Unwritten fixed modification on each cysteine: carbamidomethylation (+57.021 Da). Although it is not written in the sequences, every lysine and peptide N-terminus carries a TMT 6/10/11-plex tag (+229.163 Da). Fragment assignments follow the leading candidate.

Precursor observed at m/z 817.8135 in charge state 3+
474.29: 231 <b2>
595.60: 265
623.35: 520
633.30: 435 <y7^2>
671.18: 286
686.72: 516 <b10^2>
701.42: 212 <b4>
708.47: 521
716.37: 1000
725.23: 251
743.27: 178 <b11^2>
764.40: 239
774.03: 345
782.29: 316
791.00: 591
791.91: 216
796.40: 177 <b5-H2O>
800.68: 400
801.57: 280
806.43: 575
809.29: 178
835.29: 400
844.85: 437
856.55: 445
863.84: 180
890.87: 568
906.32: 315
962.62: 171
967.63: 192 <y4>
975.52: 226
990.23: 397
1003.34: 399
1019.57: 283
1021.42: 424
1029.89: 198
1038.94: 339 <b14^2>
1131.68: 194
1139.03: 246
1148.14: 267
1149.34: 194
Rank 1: EDQVIQLMNAIFSKK
How sure: 90%
Calculated mass: 2450.4176 Da | Intensity explained: 17% | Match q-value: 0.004 | Taxon: Homo sapiens

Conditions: The specimen is from Homo sapiens. The sample: fraction: 17. The enzyme used for digestion was trypsin. Data were collected with CID fragmentation on Orbitrap Fusion Lumos. Fragments were measured at unit resolution, so match them within 0.5 m/z.